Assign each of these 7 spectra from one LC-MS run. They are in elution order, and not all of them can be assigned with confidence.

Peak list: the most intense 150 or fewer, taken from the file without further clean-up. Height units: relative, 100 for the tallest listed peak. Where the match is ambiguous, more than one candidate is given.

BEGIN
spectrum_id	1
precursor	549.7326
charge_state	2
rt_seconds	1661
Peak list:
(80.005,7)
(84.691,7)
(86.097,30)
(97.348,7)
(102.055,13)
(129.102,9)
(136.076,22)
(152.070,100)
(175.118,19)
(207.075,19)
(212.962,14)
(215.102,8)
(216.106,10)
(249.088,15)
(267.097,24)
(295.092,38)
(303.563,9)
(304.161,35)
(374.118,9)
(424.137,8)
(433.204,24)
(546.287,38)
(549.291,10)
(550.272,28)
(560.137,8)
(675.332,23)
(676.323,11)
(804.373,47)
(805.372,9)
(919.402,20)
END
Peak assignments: 304.161 y2, 433.204 y3, 175.118 y1, 249.088 b2, 102.055 immonium E
Candidate sequences:
1) TM(ox)KC(pam)DEER [0.65]

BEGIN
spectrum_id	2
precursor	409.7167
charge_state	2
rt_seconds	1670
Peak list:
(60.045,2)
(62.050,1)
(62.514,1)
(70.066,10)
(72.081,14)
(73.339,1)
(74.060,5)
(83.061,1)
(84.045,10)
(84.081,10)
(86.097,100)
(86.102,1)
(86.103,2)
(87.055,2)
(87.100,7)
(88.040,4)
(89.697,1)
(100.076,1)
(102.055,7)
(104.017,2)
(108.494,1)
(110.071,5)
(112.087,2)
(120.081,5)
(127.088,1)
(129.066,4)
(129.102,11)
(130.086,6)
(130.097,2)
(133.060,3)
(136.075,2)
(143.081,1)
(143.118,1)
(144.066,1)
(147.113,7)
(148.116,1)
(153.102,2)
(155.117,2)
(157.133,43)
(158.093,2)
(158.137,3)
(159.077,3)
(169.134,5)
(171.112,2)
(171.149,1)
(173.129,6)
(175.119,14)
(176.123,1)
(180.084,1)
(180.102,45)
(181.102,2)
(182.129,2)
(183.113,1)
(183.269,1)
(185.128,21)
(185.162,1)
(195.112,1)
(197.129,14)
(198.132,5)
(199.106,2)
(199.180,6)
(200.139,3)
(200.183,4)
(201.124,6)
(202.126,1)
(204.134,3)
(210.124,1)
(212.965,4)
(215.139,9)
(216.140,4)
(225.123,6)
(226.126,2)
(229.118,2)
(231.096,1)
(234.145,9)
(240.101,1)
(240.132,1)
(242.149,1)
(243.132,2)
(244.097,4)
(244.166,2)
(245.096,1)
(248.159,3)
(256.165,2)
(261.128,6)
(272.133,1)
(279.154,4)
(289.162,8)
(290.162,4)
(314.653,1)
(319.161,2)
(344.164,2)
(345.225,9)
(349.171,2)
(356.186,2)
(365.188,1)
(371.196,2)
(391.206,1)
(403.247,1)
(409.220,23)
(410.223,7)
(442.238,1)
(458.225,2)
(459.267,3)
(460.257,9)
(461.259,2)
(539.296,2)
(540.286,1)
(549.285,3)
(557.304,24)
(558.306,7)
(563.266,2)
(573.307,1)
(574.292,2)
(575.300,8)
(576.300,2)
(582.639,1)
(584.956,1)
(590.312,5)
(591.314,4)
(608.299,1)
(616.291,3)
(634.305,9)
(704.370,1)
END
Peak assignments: -
Candidate sequences: unassigned

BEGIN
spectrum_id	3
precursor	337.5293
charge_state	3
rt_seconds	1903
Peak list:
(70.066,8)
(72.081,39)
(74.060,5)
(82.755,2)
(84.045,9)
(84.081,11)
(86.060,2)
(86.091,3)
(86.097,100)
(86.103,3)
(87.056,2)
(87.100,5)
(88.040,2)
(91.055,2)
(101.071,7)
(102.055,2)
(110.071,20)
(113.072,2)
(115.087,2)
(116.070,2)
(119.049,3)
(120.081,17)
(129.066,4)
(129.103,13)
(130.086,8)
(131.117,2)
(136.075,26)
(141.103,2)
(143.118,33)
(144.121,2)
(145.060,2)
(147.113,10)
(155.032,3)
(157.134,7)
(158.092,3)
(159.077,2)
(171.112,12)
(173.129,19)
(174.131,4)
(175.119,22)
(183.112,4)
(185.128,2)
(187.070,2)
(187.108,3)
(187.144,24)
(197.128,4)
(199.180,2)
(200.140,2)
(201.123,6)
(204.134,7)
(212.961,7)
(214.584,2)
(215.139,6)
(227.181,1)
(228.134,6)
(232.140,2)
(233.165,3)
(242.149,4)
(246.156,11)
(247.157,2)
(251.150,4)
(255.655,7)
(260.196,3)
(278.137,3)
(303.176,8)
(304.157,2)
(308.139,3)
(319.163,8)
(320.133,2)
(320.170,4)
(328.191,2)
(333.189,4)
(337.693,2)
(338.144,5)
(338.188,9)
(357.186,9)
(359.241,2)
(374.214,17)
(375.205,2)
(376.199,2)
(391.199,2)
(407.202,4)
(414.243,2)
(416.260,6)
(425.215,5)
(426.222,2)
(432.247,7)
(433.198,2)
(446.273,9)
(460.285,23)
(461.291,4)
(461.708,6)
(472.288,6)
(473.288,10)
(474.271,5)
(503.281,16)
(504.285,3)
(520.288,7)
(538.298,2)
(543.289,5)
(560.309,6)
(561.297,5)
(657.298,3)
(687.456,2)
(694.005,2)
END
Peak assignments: -
Candidate sequences: no confident match

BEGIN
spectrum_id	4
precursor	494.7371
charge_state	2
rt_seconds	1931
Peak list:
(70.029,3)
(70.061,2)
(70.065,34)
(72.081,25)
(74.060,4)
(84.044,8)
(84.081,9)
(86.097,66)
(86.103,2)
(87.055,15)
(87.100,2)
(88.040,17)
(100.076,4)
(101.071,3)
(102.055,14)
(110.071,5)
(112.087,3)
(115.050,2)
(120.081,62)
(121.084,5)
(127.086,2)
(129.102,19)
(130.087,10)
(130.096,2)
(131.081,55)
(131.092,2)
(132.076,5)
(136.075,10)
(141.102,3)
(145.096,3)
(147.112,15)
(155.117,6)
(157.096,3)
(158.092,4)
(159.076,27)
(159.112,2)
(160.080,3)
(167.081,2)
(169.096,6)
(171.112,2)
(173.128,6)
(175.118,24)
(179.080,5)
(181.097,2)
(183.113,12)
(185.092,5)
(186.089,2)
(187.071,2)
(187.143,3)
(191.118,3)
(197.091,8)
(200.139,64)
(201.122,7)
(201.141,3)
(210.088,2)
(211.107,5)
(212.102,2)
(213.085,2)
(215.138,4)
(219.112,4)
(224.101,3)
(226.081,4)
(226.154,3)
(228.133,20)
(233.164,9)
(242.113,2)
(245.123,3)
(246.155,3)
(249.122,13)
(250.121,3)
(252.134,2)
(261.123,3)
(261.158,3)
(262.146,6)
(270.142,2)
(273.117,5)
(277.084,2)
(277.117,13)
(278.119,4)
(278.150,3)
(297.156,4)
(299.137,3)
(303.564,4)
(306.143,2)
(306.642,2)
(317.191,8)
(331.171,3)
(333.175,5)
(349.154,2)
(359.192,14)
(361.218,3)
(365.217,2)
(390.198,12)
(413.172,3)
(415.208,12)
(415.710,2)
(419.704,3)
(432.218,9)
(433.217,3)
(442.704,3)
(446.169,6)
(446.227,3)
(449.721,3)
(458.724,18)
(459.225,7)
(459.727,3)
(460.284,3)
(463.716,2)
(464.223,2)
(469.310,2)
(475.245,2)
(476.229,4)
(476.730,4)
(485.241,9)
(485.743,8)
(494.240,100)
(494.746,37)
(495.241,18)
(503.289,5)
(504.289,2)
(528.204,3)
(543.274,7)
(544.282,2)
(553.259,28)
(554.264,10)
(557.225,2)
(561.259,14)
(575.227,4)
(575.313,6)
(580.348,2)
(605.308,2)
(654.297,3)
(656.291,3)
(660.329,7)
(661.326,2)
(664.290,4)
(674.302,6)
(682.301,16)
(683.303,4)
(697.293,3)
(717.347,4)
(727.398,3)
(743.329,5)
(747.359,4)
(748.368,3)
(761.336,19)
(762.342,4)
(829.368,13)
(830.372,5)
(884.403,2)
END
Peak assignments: -
Candidate sequences: not identified

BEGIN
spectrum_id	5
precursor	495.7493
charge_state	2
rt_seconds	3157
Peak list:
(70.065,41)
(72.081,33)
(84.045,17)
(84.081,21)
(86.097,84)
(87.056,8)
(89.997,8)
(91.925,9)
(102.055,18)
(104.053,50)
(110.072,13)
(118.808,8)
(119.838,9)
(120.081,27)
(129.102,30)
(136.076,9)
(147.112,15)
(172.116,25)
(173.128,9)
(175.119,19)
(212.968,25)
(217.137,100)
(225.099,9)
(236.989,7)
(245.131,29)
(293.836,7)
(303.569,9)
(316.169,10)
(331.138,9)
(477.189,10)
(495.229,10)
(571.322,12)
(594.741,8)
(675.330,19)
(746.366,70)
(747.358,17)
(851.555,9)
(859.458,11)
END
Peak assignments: 217.137 a2, 86.097 immonium L/I, 746.366 y6, 104.053 immonium M, 245.131 b2, 675.330 y5, 175.119 y1, 102.055 immonium E, 84.045 immonium E-H2O, 859.458 y7, 316.169 b3
Candidate sequences:
1) MIAELEER [0.65]

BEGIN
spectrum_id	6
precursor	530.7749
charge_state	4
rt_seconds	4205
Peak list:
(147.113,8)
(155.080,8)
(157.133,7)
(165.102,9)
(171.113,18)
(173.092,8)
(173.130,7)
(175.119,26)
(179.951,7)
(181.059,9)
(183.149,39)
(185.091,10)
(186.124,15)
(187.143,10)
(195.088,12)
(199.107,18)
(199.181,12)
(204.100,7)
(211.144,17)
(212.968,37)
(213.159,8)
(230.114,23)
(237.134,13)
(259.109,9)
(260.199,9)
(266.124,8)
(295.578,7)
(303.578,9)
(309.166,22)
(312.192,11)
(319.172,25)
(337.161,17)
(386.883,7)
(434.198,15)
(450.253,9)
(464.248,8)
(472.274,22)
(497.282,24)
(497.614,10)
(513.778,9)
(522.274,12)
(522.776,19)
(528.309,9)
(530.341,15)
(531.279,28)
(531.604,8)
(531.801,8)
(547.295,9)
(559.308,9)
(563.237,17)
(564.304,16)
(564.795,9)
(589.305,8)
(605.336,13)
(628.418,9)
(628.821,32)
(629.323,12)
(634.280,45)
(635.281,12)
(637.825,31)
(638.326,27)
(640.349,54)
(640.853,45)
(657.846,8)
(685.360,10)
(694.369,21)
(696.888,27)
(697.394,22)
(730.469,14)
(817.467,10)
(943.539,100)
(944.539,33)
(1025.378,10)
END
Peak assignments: 634.280 y6, 628.821 b11-H2O^2, 637.825 b11^2, 638.326 b11^2 M+1, 175.119 y1, 319.172 y3, 694.369 b12^2, 522.776 b9^2, 563.237 y5, 564.304 b10-H2O^2, 434.198 y4, 635.281 y6 M+1, 629.323 b11-H2O^2 M+1, 685.360 b12-H2O^2, 513.778 b9-H2O^2, 564.795 b10-NH3^2, 464.248 b8-H2O^2
Candidate sequences:
1) ERPNLPHTVTELVAEDGSR [0.90]
Molecular formula: C89H146N28O32
Calculated mass: 2119.0658 Da
Order taken from the database: E1-V9, T10-E11, G17-S18

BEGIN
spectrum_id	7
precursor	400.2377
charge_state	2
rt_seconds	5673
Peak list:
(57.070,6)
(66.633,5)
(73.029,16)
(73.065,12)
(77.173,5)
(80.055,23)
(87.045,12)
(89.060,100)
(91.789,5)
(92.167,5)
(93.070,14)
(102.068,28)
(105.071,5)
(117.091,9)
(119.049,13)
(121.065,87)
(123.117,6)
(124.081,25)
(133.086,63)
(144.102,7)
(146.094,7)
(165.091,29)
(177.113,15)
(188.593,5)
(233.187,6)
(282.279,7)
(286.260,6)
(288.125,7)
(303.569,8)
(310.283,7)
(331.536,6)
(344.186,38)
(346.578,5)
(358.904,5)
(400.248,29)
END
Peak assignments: -
Candidate sequences: unknown

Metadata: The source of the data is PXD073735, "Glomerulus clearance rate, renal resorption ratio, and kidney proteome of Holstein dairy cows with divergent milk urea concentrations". Organism(s): Bos taurus. Kidney cortex and medulla powder was lysed, separated by SDS-PAGE, and each lane cut into 10 slices for in-gel trypsin digestion. Peptides were run on EASY-nLC 1200 C18 nanoLC with a Q Exactive HF Orbitrap; slice data merged per animal. Sample conditions: strain: German Holstein; material: kidney cortex and medulla; medium: total mixed ration, 15% crude protein. The enzyme used for digestion was trypsin. The peptides were measured on Q Exactive HF.